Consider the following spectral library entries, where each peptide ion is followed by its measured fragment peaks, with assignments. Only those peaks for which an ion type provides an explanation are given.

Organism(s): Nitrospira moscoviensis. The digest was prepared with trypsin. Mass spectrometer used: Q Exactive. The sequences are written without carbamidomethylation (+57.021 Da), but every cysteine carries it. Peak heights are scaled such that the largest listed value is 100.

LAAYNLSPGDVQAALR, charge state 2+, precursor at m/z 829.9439
136.0750 23 Imm-Y
157.1322 9 a2
175.1180 21 y1
183.1114 4 internal LS-H2O
185.1275 37 b2
200.1376 6 internal NL-CO
201.1217 4 internal LS
207.1115 7 internal AY-CO
228.1332 8 internal NL
235.1059 6 internal AY
256.1643 27 b3
271.1388 3 internal QAA
278.1124 19 internal YN
299.1688 4 internal VQA
349.1482 11 internal AYN
359.2380 3 y3
370.2086 5 internal VQAA
391.1933 4 internal YNL
420.1845 4 internal AAYN
430.2758 6 y4
462.2302 3 internal AYNL
463.7577 3 y9++
497.2321 4 internal PGDVQ
516.2449 9 b5-NH3
533.2703 7 b5
558.3347 4 y5
629.3322 4 b6-NH3
646.3541 3 b6
657.4007 33 y6
716.3633 3 b7-NH3
772.4221 5 y7
909.4792 5 y9-NH3
926.4994 100 y9
1013.5319 64 y10
1126.6196 19 y11
1223.6233 4 y12-NH3
1240.6584 18 y12
1403.7180 3 y13
Assignment confidence: firm, 99%

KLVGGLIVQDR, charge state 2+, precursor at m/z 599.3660
84.0448 7 Imm-Q-NH3
84.0811 100 Imm-K-NH3
86.0966 27 Imm-L/I
101.0710 6 Imm-Q
101.1076 13 a1
112.0869 6 Imm-R-NH3
175.1182 40 y1
224.1749 10 b2-H2O
225.1597 8 b2-NH3
242.1852 9 b2
323.2415 6 b3-H2O
341.2531 5 b3
517.2689 8 y4
857.4803 44 y8
956.5502 49 y9
1069.6339 20 y10
Assignment confidence: firm, 99%

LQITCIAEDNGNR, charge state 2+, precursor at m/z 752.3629
175.1182 25 y1
197.1282 10 internal IT-H2O
215.1388 13 internal IT
225.1228 23 b2-NH3
242.1489 100 b2
460.2222 42 y4
575.2496 15 y5
775.3242 31 y7
1048.4219 19 y9
1149.4761 39 y10
1262.5465 31 y11
Assignment confidence: firm, 99%

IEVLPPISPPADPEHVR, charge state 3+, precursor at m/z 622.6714
175.1175 22 y1
215.1379 33 a2
243.1325 100 b2
308.1956 15 internal LPP
342.2004 38 b3
395.2262 24 internal PPIS
411.2442 12 y3
509.2594 40 y9++
637.3367 83 y5
920.4523 14 y8
1017.5062 24 y9
1104.5381 11 y10
Assignment confidence: firm, 99%

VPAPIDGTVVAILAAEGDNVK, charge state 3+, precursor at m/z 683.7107
147.1116 29 y1
169.1326 14 a2
197.1274 15 b2
287.0961 14 internal GDN
360.2206 34 y3
494.2601 15 internal PAPID
532.2700 63 y5
661.3091 53 y6
732.3474 92 y7
733.3770 45 b8-H2O
751.3924 32 b8
803.3837 100 y8
832.4515 19 b9-H2O
850.4619 99 b9
916.4685 43 y9
949.5317 50 b10
1020.5676 81 b11
1133.6488 19 b12
1134.6503 20 b12 isotope
Assignment confidence: firm, 99%